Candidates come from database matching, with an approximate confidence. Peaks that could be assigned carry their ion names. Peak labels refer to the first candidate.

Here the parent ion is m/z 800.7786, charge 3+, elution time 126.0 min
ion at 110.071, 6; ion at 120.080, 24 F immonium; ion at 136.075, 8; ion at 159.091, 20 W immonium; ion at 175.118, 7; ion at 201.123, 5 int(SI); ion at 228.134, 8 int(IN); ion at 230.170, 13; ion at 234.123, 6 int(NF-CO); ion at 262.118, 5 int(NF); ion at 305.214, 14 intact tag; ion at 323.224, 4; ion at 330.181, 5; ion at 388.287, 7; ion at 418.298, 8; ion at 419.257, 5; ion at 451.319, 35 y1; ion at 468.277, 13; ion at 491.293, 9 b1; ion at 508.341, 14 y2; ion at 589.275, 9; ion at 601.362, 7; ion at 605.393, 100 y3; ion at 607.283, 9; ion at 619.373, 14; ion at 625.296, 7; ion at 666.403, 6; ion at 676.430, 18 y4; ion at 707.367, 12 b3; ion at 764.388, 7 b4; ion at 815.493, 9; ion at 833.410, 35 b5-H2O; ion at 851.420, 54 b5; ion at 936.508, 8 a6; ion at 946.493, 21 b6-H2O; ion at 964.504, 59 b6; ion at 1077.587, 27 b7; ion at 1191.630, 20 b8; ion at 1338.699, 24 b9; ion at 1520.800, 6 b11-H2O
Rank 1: [+304.2071]-WTDGSIINFISWAPGK[+304.2071]
Conf.: very strong, 99%
Alternative assignments: -
Mods: a TMTpro tag on the N-terminus and a TMTpro tag on K16 | Molecular formula: C101[13C]14H172N22[15N]4O29 | Precursor error: +0.2 ppm | Intensity explained: 79% | Cleavages seen: 12 of 15 | Protein: C-type mannose receptor 2 (Mrc2, Q64449) | Protein positions: 901-916 | Stretches of unproven order: T2-D3, I10-W12

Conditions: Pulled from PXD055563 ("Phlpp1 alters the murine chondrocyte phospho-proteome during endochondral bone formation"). Source organism: Mus musculus. Sample details: material: chondrocytes; extract: total protein (unenriched); fraction: 12. Proteolysis: trypsin. Instrument for these spectra: Orbitrap Fusion Lumos.